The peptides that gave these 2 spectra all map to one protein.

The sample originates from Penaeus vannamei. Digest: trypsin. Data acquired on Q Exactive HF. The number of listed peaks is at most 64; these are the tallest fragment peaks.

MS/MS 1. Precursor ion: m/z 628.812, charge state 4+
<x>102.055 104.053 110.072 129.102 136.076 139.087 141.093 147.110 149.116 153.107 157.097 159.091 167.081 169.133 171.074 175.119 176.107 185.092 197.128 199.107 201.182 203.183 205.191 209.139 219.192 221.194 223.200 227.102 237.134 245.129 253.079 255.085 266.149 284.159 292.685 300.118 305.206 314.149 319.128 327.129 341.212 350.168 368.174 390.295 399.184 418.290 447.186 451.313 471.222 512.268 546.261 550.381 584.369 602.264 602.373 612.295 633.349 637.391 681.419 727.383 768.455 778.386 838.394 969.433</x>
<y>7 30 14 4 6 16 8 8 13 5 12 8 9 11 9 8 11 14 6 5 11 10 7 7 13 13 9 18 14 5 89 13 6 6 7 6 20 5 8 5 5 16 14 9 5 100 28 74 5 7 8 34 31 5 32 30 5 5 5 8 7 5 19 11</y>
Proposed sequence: HVMPFPEMPSFDVTESMVK(itraq8) (very strong, 99%)
Assignments: 102.055 is Imm-E, 104.053 is Imm-M, 110.072 is Imm-H, 209.139 is a_2, 237.134 is b_2, 341.212 is y_3++, 350.168 is b_3-H2O, 368.174 is b_3, 447.186 is internal PSFD, 451.313 is y_1, 471.222 is internal PFPE, 550.381 is y_2, 602.264 is internal PFPEM, 612.295 is b_5, 681.419 is y_3, 768.455 is y_4, 838.394 is b_7, 969.433 is b_8

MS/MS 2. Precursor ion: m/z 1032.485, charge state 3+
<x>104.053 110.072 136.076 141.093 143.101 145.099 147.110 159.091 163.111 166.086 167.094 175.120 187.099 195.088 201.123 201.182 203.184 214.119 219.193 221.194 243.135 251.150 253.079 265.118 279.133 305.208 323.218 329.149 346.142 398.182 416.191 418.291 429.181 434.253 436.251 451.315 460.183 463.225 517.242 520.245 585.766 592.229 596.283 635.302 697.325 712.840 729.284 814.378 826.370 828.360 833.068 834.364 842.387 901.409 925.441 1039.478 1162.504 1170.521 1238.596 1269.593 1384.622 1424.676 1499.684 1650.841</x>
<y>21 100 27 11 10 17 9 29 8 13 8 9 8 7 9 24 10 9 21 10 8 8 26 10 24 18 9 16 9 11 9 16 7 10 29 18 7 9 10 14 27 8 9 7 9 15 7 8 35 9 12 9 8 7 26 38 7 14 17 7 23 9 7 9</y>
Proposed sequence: (itraq8)-MC(cam)TEVNMVDLVTVHHEMGHIEYF (very strong, 99%)
Assignments: 104.053 is Imm-M, 110.072 is Imm-H, 136.076 is Imm-Y, 166.086 is y_1, 167.094 is internal GH-CO, 195.088 is internal GH, 201.123 is internal VT, 214.119 is internal VN, 243.135 is internal IE, 251.150 is internal HI, 329.149 is y_2, 346.142 is internal MVD, 436.251 is b_1, 460.183 is internal NMVD, 596.283 is b_2, 697.325 is b_3, 826.370 is b_4, 925.441 is b_5, 1039.478 is b_6, 1162.504 is y_9, 1170.521 is b_7, 1269.593 is b_8, 1384.622 is b_9, 1499.684 is y_12

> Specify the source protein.
Angiotensin-converting enzyme (C7M84_002895, A0A3R7PPB7).

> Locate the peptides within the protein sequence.
HVMPFPEMPSFDVTESMVK (246-264), MCTEVNMVDLVTVHHEMGHIEYF (328-350).

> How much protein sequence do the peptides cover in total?
42 out of 472 residues (9%).